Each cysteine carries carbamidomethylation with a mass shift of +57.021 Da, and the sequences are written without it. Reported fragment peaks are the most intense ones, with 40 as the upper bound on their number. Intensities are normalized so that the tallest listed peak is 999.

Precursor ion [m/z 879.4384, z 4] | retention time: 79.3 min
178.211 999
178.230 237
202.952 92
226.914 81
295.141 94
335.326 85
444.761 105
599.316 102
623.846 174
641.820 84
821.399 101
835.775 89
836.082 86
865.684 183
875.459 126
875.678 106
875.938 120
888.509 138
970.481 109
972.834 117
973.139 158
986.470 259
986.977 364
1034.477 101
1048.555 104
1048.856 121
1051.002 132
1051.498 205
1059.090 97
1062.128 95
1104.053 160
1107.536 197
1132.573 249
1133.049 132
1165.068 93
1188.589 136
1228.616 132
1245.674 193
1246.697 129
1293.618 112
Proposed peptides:
1) K(gg)ENIIAFEEIIEPYRLHEDDKEQDIADK, weak, 60%
2) anything else, weak, 40%
Neutral mass: 3513.724 Da
Assigned peaks:
mz,ion
986.977,y16^2 isotope
986.470,y16^2
1051.498,y17^2 isotope
1107.536,y18^2
1188.589,b9
1228.616,y20^2
1051.002,y17^2
599.316,b4

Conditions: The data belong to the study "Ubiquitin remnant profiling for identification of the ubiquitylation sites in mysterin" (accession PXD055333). This one is from Homo sapiens. The sample: strain: HEK293T; material: cells; extract: K-ε-GG ubiquitin remnant peptide enrichment. The proteins underwent trypsin digestion. Recorded with HCD fragmentation (instrument: Orbitrap Fusion Lumos).